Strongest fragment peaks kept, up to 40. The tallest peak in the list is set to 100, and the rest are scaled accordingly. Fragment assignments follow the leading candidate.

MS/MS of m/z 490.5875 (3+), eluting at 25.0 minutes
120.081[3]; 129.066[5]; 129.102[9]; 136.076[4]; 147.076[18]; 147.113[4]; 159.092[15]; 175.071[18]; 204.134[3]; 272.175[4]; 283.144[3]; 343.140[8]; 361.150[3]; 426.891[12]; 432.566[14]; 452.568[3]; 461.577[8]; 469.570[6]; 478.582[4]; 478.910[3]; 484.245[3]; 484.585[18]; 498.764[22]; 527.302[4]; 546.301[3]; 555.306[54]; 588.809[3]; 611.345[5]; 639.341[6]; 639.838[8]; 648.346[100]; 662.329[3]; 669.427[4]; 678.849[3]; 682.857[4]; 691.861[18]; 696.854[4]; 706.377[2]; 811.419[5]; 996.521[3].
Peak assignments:
147.11 y1
204.13 y2
996.52 y8
498.76 y8++
555.31 y9++
648.35 y10++
432.57 y10+++
691.86 y11++
461.58 y11+++
175.07 b2
361.15 b3
662.33 b11++
129.10 y1-H2O
546.30 y9-H2O++
639.34 y10-H2O++
639.84 y10-NH3++
682.86 y11-H2O++
343.14 b3-H2O
147.08 a2
484.59 prec-H2O+++
159.09 imm. W
Proposed peptide: SSWIQEERHLGK - 0.99
Calculated monoisotopic mass: 1468.7423 Da; Share of listed intensity explained: 81%; Order not shown by the fragments: Q5-L10

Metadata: The sample: run type: standard. Which fragmentation method? HCD. The peptides are synthetic standards.